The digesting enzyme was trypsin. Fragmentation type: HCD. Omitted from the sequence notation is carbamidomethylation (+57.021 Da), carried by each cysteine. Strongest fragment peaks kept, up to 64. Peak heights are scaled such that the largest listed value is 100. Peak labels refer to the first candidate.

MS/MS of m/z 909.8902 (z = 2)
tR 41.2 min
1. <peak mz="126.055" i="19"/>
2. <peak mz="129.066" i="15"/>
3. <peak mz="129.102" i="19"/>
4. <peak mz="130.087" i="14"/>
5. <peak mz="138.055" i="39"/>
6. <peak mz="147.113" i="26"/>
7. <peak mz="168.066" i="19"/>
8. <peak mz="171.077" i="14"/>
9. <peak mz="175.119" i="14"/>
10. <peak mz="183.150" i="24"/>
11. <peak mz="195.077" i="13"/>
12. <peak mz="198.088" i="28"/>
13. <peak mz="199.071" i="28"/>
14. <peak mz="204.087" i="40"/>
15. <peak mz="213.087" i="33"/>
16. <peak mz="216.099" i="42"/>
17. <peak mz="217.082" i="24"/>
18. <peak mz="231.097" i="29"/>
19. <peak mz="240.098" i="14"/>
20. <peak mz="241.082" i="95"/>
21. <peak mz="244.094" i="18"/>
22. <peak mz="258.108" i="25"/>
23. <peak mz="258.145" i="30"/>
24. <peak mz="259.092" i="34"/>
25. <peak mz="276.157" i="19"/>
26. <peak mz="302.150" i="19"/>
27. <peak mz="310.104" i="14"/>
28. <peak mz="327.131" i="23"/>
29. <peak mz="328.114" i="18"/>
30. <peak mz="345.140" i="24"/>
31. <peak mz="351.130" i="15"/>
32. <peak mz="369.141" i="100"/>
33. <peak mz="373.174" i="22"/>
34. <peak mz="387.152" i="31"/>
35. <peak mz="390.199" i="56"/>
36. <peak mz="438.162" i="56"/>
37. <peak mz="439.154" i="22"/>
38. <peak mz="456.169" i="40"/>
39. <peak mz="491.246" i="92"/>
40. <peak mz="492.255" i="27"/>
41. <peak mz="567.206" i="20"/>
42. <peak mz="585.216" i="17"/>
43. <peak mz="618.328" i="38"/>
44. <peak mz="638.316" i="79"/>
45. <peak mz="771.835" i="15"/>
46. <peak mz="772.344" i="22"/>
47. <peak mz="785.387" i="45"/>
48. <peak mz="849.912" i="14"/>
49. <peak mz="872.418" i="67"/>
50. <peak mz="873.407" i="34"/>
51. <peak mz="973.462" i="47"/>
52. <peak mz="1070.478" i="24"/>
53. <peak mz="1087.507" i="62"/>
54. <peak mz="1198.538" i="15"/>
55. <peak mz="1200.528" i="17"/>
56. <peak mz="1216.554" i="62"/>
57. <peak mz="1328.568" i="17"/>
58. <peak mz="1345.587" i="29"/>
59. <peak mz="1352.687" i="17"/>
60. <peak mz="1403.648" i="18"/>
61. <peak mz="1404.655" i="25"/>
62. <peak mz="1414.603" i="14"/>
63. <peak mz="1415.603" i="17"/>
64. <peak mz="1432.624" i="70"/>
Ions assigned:
* 129.102 = y1-18
* 130.087 = y1-17
* 147.113 = y1
* 198.088 = internal-QS-18
* 199.071 = internal-SE-18
* 216.099 = internal-QS
* 217.082 = internal-SE
* 231.097 = a2
* 240.098 = internal-EQ-18
* 241.082 = b2-18
* 244.094 = internal-EN
* 258.108 = internal-EQ
* 258.145 = y2-18
* 259.092 = b2
* 276.157 = y2
* 327.131 = internal-EQS-18
* 345.140 = internal-EQS
* 369.141 = b3-18
* 373.174 = y3-17
* 387.152 = b3
* 390.199 = y3
* 456.169 = b4-18
* 491.246 = y4
* 585.216 = b5-18
* 638.316 = y5
* 771.835 = y13-18^2+
* 785.387 = y6
* 872.418 = y7
* 973.462 = y8
* 1070.478 = y9-17
* 1087.507 = y9
* 1198.538 = y10-18
* 1216.554 = y10
* 1328.568 = y11-17
* 1345.587 = y11
* 1414.603 = y12-18
* 1415.603 = y12-17
* 1432.624 = y12
Suggested sequence: EEQSEENTSFFTNEK, secure, 99%
Chemical formula: C76H111N19O33; Calculated monoisotopic mass: 1817.7592 Da; Precursor error: +3.7 ppm; Matched intensity: 70%; Cleavages seen: 13 of 14; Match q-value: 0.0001; Measured neutral mass: 1817.766 Da